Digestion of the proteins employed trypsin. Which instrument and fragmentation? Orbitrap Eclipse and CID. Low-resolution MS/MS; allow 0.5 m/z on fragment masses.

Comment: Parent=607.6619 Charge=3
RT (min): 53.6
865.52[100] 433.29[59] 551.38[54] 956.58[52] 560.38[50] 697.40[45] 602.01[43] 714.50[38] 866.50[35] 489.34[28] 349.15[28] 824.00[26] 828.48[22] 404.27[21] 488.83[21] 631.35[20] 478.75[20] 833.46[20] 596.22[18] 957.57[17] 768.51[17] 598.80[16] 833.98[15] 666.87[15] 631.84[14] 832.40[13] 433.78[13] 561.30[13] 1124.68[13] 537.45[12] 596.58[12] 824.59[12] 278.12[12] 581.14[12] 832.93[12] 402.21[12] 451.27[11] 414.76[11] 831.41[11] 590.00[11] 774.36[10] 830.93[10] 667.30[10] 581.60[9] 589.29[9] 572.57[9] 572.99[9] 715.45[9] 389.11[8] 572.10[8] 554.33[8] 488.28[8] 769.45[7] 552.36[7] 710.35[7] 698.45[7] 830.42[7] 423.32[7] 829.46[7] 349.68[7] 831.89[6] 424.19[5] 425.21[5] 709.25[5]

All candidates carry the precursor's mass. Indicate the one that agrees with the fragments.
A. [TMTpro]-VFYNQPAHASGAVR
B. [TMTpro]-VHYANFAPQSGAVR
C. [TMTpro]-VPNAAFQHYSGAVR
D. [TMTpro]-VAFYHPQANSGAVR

Answer: A

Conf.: confident
Annotated peaks:
mz,ion
349.15,y7++
402.21,y4
404.27,b1
433.29,y9++
488.28,y10-H2O++
489.34,y5
551.38,b2
552.36,b2 13C
560.38,y6
561.30,y6 13C
602.01,parent-H2O+++
631.35,b8++
666.87,b9++
697.40,y7
698.45,y7 13C
710.35,b10++
714.50,b3
715.45,b3 13C
768.51,y8
769.45,y8 13C
774.36,b12++
824.00,b13++
828.48,b4
829.46,b4 13C
865.52,y9
866.50,y9 13C
956.58,b5
957.57,b5 13C
1124.68,b7